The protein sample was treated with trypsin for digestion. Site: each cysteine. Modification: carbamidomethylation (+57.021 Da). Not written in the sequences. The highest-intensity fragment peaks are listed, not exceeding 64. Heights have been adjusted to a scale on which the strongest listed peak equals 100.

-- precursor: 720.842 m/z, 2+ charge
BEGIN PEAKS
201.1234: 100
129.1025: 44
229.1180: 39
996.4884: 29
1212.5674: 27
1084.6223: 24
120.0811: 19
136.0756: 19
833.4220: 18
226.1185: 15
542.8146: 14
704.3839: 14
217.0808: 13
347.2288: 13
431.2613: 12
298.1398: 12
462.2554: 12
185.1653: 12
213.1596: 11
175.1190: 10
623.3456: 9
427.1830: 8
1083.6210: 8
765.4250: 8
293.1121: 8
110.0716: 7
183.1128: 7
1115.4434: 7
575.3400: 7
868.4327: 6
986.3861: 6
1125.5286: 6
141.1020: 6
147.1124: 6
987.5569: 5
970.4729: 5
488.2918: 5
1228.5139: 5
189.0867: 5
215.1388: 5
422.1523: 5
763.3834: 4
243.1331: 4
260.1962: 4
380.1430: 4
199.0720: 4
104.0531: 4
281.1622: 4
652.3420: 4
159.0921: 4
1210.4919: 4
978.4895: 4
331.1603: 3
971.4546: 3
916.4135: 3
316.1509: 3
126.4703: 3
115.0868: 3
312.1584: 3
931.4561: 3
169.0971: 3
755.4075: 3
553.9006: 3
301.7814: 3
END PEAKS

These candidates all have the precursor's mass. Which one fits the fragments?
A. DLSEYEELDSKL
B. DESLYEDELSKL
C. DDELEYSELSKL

It is A, DLSEYEELDSKL. The b and y ion matches total 11 for A, 5 for B and 2 for C.

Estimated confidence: 0.99
Fragment ions: 136.0756 imm(Y), 189.0867 int(SE-CO), 199.0720 int(SE-H2O), 201.1234 a2, 215.1388 int(EL-CO), 217.0808 int(SE), 229.1180 b2, 243.1331 int(EL), 260.1962 y2, 293.1121 int(EY), 298.1398 b3-H2O, 316.1509 b3, 331.1603 int(DSK), 347.2288 y3, 380.1430 int(SEY), 422.1523 int(EYE), 427.1830 b4-H2O, 462.2554 y4, 575.3400 y5, 704.3839 y6, 833.4220 y7, 978.4895 y8-H2O, 996.4884 y8, 1125.5286 y9, 1212.5674 y10